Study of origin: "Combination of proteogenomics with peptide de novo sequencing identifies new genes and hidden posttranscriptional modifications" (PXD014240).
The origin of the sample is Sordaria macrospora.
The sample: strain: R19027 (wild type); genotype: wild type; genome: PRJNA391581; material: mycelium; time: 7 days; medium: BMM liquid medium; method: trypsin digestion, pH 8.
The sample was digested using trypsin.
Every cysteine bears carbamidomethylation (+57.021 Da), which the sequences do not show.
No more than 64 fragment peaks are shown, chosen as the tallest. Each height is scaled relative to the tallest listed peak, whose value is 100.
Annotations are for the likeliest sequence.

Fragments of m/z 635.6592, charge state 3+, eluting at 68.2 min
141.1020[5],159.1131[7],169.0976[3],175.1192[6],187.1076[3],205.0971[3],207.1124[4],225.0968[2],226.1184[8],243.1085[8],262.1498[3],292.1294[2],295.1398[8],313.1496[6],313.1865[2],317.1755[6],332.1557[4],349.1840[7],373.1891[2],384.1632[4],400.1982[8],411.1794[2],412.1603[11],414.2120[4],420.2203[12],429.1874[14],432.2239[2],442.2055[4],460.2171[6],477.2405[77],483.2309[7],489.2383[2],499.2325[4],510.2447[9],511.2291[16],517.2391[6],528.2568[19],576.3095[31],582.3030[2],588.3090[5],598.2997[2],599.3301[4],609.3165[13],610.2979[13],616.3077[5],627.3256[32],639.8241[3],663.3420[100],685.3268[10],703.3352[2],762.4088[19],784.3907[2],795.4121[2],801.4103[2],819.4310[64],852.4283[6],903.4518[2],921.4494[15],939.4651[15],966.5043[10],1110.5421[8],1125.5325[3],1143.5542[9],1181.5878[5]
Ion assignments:
175.1192,y1 +R
262.1498,y2 +S
349.1840,y3 +S
420.2203,y4 +A
477.2405,y5 +G
576.3095,y6 +V
663.3420,y7 +S
762.4088,y8 +V
819.4310,y9 +G
966.5043,y10 +F
1110.5421,y12 +GS
1181.5878,y13 +A
639.8241,y14^2 +P
243.1085,b2 +QN
429.1874,b3 +W
528.2568,b4 +V
627.3256,b5 +V
795.4121,b7 +PA
852.4283,b8 +G
939.4651,b9 +S
1143.5542,b11 +FG
332.1557,y3-NH3
460.2171,y5-NH3
801.4103,y9-H2O
225.0968,b2-H2O
411.1794,b3-H2O
412.1603,b3-NH3
510.2447,b4-H2O
511.2291,b4-NH3
609.3165,b5-H2O
610.2979,b5-NH3
921.4494,b9-H2O
1125.5325,b11-H2O
599.3301,a5
141.1020,int. PA-CO
159.1131,int. VS-CO
169.0976,int. PA
187.1076,int. VS
205.0971,int. FG
226.1184,int. PAG
292.1294,int. GSF
313.1496,int. PAGS
400.1982,int. NWV
517.2391,int. PAGSFG
Rank 1: QNWVVPAGSFGVSVGASSR (very strong)
PTMs: none
Chemical formula: C84H129N25O26
Theoretical neutral mass: 1903.9541 Da
Precursor mass error: +0.9 ppm
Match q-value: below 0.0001
Organism: Sordaria macrospora
Observed mass: 1903.956 Da
Order taken from the database: Q1-N2